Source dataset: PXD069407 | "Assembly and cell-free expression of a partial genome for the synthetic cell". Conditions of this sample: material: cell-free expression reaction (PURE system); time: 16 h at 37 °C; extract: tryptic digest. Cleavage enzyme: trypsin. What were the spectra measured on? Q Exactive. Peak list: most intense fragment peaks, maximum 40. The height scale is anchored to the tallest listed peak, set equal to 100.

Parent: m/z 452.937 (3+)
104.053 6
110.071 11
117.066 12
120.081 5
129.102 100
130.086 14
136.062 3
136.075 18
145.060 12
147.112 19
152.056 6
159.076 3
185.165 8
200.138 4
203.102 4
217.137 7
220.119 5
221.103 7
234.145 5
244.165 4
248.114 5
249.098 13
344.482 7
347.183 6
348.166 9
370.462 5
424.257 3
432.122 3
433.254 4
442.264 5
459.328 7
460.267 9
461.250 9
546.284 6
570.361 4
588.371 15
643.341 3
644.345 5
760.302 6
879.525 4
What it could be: {"QHVIYKEAKIK": "probable, 90%"}
Modified residues: none; Intensity explained: 65%; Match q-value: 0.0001; Neutral mass: 1355.789 Da; Residues the ladder does not order: Q1-I4, Y5-K6, A8-I10
Ion assignments:
m/z 110.07: imm. H
m/z 129.10: y1-H2O
m/z 130.09: y1-NH3
m/z 136.08: imm. Y
m/z 147.11: y1
m/z 248.11: b2-H2O
m/z 249.10: b2-NH3
m/z 347.18: b3-H2O
m/z 348.17: b3-NH3
m/z 442.26: EAKI internal
m/z 459.33: y4
m/z 460.27: b4-H2O
m/z 461.25: b4-NH3
m/z 570.36: y5-H2O
m/z 588.37: y5
m/z 879.53: y7